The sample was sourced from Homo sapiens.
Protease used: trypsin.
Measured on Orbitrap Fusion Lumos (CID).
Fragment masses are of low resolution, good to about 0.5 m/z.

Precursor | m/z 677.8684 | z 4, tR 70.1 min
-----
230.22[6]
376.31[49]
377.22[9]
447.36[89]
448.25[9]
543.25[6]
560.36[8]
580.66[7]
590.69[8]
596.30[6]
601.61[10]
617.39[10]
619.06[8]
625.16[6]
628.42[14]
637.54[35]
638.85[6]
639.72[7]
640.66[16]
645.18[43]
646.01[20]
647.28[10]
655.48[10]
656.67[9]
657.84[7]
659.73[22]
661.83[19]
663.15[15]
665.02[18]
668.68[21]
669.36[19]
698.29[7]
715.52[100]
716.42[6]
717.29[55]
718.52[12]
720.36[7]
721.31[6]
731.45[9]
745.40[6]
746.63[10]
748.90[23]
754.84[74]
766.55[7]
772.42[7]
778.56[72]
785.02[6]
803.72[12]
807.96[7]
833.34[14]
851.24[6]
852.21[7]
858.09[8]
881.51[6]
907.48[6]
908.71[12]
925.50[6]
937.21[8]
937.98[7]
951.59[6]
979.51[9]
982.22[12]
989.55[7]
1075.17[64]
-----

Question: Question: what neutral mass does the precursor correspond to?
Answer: 2707.444 Da, obtained as 4 × (m/z − 1.00728).

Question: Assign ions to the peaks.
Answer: [(376.31, "y1 +K[TMT6plex]"), (447.36, "y2 +A"), (560.36, "y3 +L"), (617.39, "y4 +G"), (746.63, "y5 +E"), (640.66, "y10^2+"), (803.72, "y13^2+ +GIR"), (925.50, "y15^2+ +DE"), (989.55, "y16^2+ +Q"), (731.45, "b5"), (637.54, "b10^2+"), (715.52, "b11^2+ +R"), (858.09, "b14^2+ +PST"), (908.71, "b15^2+ +T"), (982.22, "b16^2+ +M[Oxidation]"), (1075.17, "b18^2+ +EG"), (628.42, "b10-H2O^2+"), (377.22, "y1 13C"), (448.25, "y2 13C")]

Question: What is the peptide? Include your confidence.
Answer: [TMT6plex]-SITVTQDEGIRPSTTM[Oxidation]EGLAK[TMT6plex] (confidence 99%)

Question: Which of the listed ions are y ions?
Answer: y1, y2, y3, y4, y5, y10, y13, y15 and y16.

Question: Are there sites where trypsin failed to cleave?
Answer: Missed cleavages: none.

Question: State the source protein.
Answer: 3-ketoacyl-CoA thiolase, peroxisomal (ACAA1, P09110), residues 239 to 259.

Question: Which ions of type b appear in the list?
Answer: b5, b10, b11, b14, b15, b16 and b18.